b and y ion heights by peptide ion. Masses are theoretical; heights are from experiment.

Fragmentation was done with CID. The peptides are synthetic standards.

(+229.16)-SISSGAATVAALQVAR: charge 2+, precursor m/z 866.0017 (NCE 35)
[
317.202=240 b_1
345.224=30 y_3
430.286=220 b_2
473.283=70 y_4
517.318=230 b_3
564.330=60 y_12^2+
586.367=170 y_5
604.350=150 b_4
657.404=130 y_6
661.372=230 b_5
728.441=290 y_7
732.409=320 b_6
803.446=380 b_7
827.510=250 y_8
904.494=250 b_8
928.557=410 y_9
999.595=410 y_10
1003.562=190 b_9
1070.632=200 y_11
1074.599=270 b_10
1127.653=569 y_12
1145.636=210 b_11
1214.685=490 y_13
1258.720=140 b_12
1301.717=999 y_14
1386.779=80 b_13
1414.801=310 y_15
1485.847=60 b_14
1556.885=100 b_15
]

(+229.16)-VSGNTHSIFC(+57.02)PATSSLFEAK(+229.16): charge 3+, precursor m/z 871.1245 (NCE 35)
[
329.239=20 b_1
376.276=170 y_1
413.224=40 b_6^2+
416.271=20 b_2
418.758=10 y_5^2+
447.313=160 y_2
456.740=70 b_7^2+
473.292=40 b_3
505.790=60 y_7^2+
513.282=80 b_8^2+
556.313=20 y_8^2+
576.355=100 y_3
586.817=130 b_9^2+
587.335=110 b_4
591.832=20 y_9^2+
640.358=80 y_10^2+
666.832=260 b_10^2+
688.383=60 b_5
715.358=40 b_11^2+
720.374=80 y_11^2+
723.424=270 y_4
750.877=110 b_12^2+
793.908=70 y_12^2+
801.401=70 b_13^2+
825.442=70 b_6
836.508=170 y_5
844.917=200 b_14^2+
850.450=999 y_13^2+
888.433=50 b_15^2+
893.966=10 y_14^2+
912.474=50 b_7
923.540=90 y_6
944.975=40 b_16^2+
962.495=40 y_15^2+
1010.572=120 y_7
1013.019=50 y_16^2+
1018.509=110 b_17^2+
1025.558=60 b_8
1070.041=20 y_17^2+
1083.030=50 b_18^2+
1098.552=10 y_18^2+
1111.620=70 y_8
1118.549=110 b_19^2+
1142.068=20 y_19^2+
1172.626=70 b_9
1182.657=60 y_9
1279.710=170 y_10
1332.657=40 b_10
1439.740=80 y_11
1586.809=170 y_12
]

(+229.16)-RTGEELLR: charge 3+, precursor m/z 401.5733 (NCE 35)
[
175.119=569 y_1
193.639=90 b_1^2+
201.147=140 y_3^2+
244.163=40 b_2^2+
272.674=80 b_3^2+
288.203=370 y_2
337.195=609 b_4^2+
386.271=30 b_1
401.287=230 y_3
458.258=999 b_6^2+
487.319=30 b_2
514.801=829 b_7^2+
530.330=599 y_4
544.340=20 b_3
659.372=70 y_5
673.383=20 b_4
716.394=100 y_6
802.426=50 b_5
817.441=50 y_7
915.510=130 b_6
]

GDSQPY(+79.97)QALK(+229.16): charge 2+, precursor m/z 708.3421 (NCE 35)
[
260.088=10 b_3
376.276=180 y_1
388.146=40 b_4
489.360=70 y_2
514.773=999 y_6^2+
560.397=70 y_3
578.802=80 y_7^2+
622.318=90 y_8^2+
679.831=120 y_9^2+
688.456=60 y_4
856.287=20 b_7
927.324=40 b_8
931.485=20 y_5
1028.538=470 y_6
1040.408=60 b_9
]

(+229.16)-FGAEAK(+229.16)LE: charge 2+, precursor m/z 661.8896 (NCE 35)
[
377.239=220 b_1
434.260=140 b_2
505.297=180 b_3
531.821=749 b_6^2+
588.363=999 b_7^2+
618.402=180 y_3
634.340=420 b_4
689.440=400 y_4
705.377=120 b_5
818.482=160 y_5
889.519=110 y_6
946.541=519 y_7
]

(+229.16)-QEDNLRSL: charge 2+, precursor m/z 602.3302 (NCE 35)
[
219.134=77 y_2
358.229=615 b_1
359.198=77 y_6^2+
375.235=77 y_3
487.271=922 b_2
488.319=269 y_4
493.267=999 b_6^2+
536.783=461 b_7^2+
716.341=500 b_4
717.389=500 y_6
829.425=384 b_5
846.432=384 y_7
]

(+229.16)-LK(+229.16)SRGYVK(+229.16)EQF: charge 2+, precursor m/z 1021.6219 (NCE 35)
[
343.254=20 b_1
500.837=20 b_5^2+
582.369=10 b_6^2+
631.903=20 b_7^2+
700.512=90 b_2
780.445=170 y_4
787.544=60 b_3
810.532=480 b_8^2+
850.498=60 y_10^2+
875.053=999 b_9^2+
879.514=70 y_5
939.082=949 b_10^2+
943.645=609 b_4
1000.667=180 b_5
1042.577=20 y_6
1099.599=220 y_7
1163.730=50 b_6
1255.700=30 y_8
1262.798=110 b_7
1342.732=100 y_9
1620.056=20 b_8
1699.990=30 y_10
1749.099=10 b_9
]

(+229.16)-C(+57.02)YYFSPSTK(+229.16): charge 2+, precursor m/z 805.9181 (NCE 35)
[
331.208=50 y_4^2+
376.276=509 y_1
390.201=260 b_1
477.323=160 y_2
529.790=60 y_7^2+
553.264=450 b_2
564.355=170 y_3
611.321=20 y_8^2+
661.408=999 y_4
716.328=639 b_3
748.440=989 y_5
863.396=669 b_4
895.509=500 y_6
950.428=709 b_5
1047.481=50 b_6
1058.572=450 y_7
1221.635=310 y_8
1235.560=100 b_8
]

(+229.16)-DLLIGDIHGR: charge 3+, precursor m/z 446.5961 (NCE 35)
[
175.119=320 y_1
185.103=130 y_3^2+
232.140=160 y_2
241.645=350 y_4^2+
299.159=90 y_5^2+
327.670=320 y_6^2+
345.197=100 b_1
369.199=859 y_3
384.212=340 y_7^2+
458.281=240 b_2
482.283=180 y_4
497.296=60 y_9^2+
553.824=160 b_8^2+
571.365=999 b_3
582.335=100 b_9^2+
597.310=140 y_5
654.332=689 y_6
684.449=170 b_4
741.471=30 b_5
767.416=90 y_7
856.498=250 b_6
969.582=30 b_7
]

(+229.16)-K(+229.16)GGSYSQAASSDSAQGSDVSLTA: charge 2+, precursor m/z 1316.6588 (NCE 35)
[
587.428=60 b_1
644.450=20 b_2
701.471=20 b_3
741.901=10 b_11^2+
788.503=30 b_4
799.415=280 b_12^2+
842.931=50 b_13^2+
877.426=10 y_9
878.449=70 b_14^2+
942.479=170 b_15^2+
948.463=10 y_10
951.566=80 b_5
970.989=50 b_16^2+
1014.505=100 b_17^2+
1035.495=20 y_11
1038.598=60 b_6
1072.019=999 b_18^2+
1121.553=290 b_19^2+
1150.522=30 y_12
1165.069=340 b_20^2+
1166.657=170 b_7
1221.611=240 b_21^2+
1237.554=230 y_13
1272.135=250 b_22^2+
1395.763=90 b_10
1466.661=10 y_16
1482.795=40 b_11
1597.822=340 b_12
1684.854=50 b_13
1755.891=100 b_14
1883.950=70 b_15
1940.971=10 b_16
]